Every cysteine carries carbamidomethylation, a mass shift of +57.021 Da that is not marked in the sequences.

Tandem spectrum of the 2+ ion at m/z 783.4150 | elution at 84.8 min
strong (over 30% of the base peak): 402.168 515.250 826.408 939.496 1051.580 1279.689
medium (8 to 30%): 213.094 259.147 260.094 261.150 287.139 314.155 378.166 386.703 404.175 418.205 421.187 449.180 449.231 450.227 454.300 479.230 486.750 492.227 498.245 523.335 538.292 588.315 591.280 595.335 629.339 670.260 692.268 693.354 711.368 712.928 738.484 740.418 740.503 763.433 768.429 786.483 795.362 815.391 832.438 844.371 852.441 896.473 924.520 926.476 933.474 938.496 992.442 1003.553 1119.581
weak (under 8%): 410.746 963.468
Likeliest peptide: [+26.0157]-LM[+15.9949]DIIINSLYSNK
Reliability: 40%
Explained peaks:
259.147: a2
287.139: b2
402.168: b3
454.300: internal IIIN
515.250: b4
693.354: y6-H2O
711.368: y6
938.496: y8
1051.580: y9
1279.689: y11

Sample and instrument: Derived from Arabidopsis thaliana. Sample conditions: extract: IgG bead affinity purification, in-gel tryptic digest. Cleavage enzyme: trypsin. Spectra from maXis.